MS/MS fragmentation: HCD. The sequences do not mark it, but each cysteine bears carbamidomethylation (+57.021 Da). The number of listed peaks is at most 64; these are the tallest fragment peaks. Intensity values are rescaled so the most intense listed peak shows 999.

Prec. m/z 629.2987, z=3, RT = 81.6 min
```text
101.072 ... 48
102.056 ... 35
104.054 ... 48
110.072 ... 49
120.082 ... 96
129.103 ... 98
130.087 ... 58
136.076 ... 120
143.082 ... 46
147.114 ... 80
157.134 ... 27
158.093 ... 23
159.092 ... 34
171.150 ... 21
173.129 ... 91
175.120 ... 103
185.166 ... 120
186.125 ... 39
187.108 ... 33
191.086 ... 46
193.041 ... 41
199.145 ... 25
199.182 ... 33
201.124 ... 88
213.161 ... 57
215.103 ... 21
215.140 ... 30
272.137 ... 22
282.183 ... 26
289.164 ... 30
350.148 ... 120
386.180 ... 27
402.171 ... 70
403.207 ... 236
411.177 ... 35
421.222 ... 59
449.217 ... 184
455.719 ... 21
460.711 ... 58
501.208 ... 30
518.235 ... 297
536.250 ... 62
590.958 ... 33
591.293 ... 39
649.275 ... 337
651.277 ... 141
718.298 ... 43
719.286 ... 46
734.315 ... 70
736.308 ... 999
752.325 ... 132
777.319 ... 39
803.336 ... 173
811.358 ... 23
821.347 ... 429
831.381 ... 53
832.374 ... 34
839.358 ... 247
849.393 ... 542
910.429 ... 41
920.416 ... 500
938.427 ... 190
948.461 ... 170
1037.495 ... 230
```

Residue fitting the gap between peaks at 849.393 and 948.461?
The gap amounts to 99.068; the matching residue is valine (V) at residue mass 99.068.

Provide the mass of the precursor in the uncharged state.
1884.874 Da, obtained as 3 × (m/z − 1.00728).

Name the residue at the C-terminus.
R (arginine).

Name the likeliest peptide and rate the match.
  [-17.0265]-QTHVSDTSVVLSMDNNR (confident)

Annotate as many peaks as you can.
736.308: y6
849.393: y7
920.416: b9-H2O
821.347: b8-H2O
649.275: y5
518.235: y4
839.358: b8
403.207: y3
1037.495: b10
938.427: b9
449.217: b4
948.461: y8
651.277: b6
752.325: b7
350.148: b3
185.166: internal VL-CO
175.120: y1
173.129: internal LS-CO
201.124: internal LS
734.315: b7-H2O
536.250: b5
421.222: a4
460.711: b9-H2O++
213.161: internal VL
831.381: y7-H2O
110.072: immonium H
104.054: immonium M
101.072: immonium Q
719.286: y6-NH3
718.298: y6-H2O
910.429: a9
411.177: b8-H2O++
832.374: y7-NH3
187.108: internal VS
289.164: y2
501.208: y4-NH3
386.180: y3-NH3
199.145: internal VV
158.093: y1-NH3
811.358: a8
272.137: y2-NH3
171.150: internal VV-CO

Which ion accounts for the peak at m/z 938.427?
m/z 938.427 = b9; the first 9 residues (QTHVSDTSV), charge 1+.

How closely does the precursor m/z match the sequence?
The computed m/z is 629.2951; the error is therefore +5.7 ppm.

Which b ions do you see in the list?
b3, b4, b5, b6, b7, b8, b9 and b10.

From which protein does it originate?
Keratin, type II cytoskeletal 5 (KRT5, P13647), residues 315 to 331 (not unique: other genes encoding it, 1).